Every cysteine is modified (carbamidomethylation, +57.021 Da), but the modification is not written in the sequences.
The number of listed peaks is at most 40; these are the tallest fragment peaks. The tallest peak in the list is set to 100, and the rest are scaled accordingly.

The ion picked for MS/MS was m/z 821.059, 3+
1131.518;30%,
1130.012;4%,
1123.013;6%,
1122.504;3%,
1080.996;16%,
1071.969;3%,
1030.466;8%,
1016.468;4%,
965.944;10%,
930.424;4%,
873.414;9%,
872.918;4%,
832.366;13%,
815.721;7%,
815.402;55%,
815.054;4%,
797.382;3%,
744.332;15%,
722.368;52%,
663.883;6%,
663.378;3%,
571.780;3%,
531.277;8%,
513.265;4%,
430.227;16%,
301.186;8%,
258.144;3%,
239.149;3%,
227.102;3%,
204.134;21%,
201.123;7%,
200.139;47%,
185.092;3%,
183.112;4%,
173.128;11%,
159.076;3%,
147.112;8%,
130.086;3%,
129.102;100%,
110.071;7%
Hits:
1. AKTTEADDPFKDRELPGCPEGK, probability 0.99
Modifications: only the fixed ones
Chemical formula: C104H165N29O38S
Bonds covered: 13 of 21
Neutral mass: 2460.155 Da
Residues the ladder does not order: P9-D12, R13-L15, P16-C18, P19-E20
Fragment matches: 147.112 is y1; 204.134 is y2; 430.227 is y4; 744.332 is y7; 571.780 is y10²⁺; 815.402 is y14²⁺; 872.918 is y15²⁺; 930.424 is y16²⁺; 965.944 is y17²⁺; 1030.466 is y18²⁺; 1080.996 is y19²⁺; 1131.518 is y20²⁺; 797.382 is y21³⁺; 200.139 is b2; 301.186 is b3; 531.277 is b5; 832.366 is b8; 1016.468 is b18²⁺; 129.102 is y1-H2O; 130.086 is y1-NH3; 1122.504 is y20-H2O²⁺; 1123.013 is y20-NH3²⁺; 183.112 is b2-NH3; 513.265 is b5-H2O; 815.054 is precursor-H2O³⁺; 227.102 is internal PE

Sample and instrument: Source organism: Homo sapiens. Conditions of this sample: method: strong cation exchange fractionation; extract: strong cation exchange peptide fraction; fraction: SCX fraction 5. The proteins underwent trypsin digestion. The spectra were recorded with HCD fragmentation.